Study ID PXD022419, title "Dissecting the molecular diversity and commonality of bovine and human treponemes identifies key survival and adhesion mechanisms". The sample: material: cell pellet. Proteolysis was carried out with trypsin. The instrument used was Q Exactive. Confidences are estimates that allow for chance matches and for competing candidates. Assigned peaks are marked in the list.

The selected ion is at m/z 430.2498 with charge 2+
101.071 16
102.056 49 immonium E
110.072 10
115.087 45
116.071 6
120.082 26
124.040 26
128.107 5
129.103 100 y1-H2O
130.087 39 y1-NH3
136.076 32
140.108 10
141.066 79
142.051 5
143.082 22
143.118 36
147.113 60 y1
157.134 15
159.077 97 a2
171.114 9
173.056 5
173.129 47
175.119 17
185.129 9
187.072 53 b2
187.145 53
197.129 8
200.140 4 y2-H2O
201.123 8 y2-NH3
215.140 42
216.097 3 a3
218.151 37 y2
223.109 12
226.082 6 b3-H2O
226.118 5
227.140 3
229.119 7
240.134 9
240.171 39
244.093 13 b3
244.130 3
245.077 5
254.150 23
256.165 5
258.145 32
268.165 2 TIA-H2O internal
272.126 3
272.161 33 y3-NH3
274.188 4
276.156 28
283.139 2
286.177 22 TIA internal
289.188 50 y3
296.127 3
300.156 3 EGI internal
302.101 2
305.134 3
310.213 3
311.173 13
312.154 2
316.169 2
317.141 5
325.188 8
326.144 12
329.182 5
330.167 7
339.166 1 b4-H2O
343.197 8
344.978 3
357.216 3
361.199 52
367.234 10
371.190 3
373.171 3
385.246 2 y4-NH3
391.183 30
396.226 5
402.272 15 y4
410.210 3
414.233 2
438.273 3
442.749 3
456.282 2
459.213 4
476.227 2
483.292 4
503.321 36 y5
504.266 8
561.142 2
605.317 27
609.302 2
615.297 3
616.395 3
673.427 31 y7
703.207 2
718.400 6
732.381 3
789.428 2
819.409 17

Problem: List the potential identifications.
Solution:
1. GEGITIAAK - almost certain
Further peaks fit a co-eluting peptide: AALTIDEK/2 at m/z 430.74, with 143.082 = b2, 256.165 = b3, 276.156 = y2, 357.216 = b4, 391.183 = y3, 504.266 = y4, 605.317 = y5, 718.400 = y6